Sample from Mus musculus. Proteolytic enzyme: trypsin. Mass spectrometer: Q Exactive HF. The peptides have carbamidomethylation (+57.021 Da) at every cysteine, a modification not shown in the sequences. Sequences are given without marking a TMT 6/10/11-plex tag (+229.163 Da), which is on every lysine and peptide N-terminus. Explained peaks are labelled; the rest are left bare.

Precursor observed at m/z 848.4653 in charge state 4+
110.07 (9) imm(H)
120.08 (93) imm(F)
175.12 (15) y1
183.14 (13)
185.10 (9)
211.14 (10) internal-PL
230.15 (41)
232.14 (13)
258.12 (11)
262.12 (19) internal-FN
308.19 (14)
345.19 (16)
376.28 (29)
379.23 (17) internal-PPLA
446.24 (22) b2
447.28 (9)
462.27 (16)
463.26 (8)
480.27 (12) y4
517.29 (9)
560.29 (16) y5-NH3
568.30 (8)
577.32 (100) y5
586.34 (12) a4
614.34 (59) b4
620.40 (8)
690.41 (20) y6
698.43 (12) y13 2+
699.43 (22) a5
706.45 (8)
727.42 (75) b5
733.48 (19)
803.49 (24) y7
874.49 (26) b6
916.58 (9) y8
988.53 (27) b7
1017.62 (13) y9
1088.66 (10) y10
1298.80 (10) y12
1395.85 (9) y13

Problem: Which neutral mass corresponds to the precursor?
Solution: Taking the proton mass 1.00728 off the m/z and then multiplying by 4 gives 3389.832 Da.

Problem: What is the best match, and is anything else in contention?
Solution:
1) DTPALFNFTTQELSSNPPLATILIPPHAR 0.99

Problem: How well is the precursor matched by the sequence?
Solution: +4.0 ppm, based on a calculated m/z of 848.4619.